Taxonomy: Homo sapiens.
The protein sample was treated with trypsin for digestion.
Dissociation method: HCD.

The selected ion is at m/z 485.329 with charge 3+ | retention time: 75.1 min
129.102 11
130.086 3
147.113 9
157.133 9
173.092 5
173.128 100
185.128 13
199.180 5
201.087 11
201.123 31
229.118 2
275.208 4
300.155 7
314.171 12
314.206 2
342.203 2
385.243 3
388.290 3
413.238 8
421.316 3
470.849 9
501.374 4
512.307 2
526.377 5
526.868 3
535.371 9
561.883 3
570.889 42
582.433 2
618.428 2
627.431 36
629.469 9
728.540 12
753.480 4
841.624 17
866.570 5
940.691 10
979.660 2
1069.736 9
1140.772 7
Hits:
1. SLIAEVLVKILKK	high
Formula: C69H128N16O17
Calculated monoisotopic mass: 1452.9643 Da
Share of listed intensity explained: 94%
Backbone bonds with an ion: 11 of 12
From protein: Secretoglobin family 1D member 2 (SCGB1D2, O95969)
Position in protein: 75-87
Protein's organism: Homo sapiens
Precursor neutral mass: 1452.965 Da
Residues the ladder does not order: S1-L2
Explained peaks:
129.102 11 y1-18
130.086 3 y1-17
147.113 9 y1
157.133 9 internal IA-28
173.092 5 internal AE-28
173.128 100 a2
185.128 13 internal IA
199.180 5 n/a
201.087 11 internal AE
201.123 31 b2
229.118 2 internal EV
275.208 4 y2
300.155 7 internal AEV
314.171 12 internal IAE
314.206 2 b3
342.203 2 internal EVL
385.243 3 b4
388.290 3 y3
413.238 8 internal IAEV
421.316 3 y7^2
470.849 9 y8^2
501.374 4 y4
512.307 2 n/a
526.377 5 n/a
526.868 3 n/a
535.371 9 y9^2
561.883 3 y10-18^2
570.889 42 y10^2
582.433 2 n/a
618.428 2 y11-18^2
627.431 36 y11^2
629.469 9 y5
728.540 12 y6
753.480 4 n/a
841.624 17 y7
866.570 5 n/a
940.691 10 y8
979.660 2 n/a
1069.736 9 y9
1140.772 7 y10